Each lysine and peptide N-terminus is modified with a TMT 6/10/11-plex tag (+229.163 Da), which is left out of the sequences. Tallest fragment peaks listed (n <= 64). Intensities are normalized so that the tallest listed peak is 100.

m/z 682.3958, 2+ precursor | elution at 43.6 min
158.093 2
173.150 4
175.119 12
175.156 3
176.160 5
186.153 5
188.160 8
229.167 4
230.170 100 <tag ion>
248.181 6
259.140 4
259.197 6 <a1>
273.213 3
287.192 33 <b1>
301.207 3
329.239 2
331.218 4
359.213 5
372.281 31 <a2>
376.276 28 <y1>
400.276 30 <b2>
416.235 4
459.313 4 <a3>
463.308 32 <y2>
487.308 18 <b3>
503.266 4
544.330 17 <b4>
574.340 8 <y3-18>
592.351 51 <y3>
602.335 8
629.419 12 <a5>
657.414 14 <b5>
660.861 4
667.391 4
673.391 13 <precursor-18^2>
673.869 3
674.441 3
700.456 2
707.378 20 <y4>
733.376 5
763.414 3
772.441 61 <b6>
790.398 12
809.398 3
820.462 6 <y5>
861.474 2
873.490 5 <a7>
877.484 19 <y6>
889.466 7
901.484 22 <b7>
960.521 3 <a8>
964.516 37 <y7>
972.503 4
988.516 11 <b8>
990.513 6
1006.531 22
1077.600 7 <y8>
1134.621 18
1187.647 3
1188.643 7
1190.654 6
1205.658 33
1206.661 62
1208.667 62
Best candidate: GISGLDESK
Confidence: confident
Chemical formula: C53[13C]8H104N12[15N]2O20 | Share of listed intensity explained: 62% | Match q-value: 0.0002 | Measured neutral mass: 1362.777 Da

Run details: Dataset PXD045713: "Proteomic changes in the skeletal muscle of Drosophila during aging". Organism(s): Drosophila melanogaster. The sample: run type: fraction series; strain: w1118; material: thorax (skeletal muscle), male; mixed conditions: age 1 week and 8 weeks; fraction: 14. Proteins were digested with trypsin. Spectra were acquired by HCD fragmentation; the instrument was Orbitrap Fusion.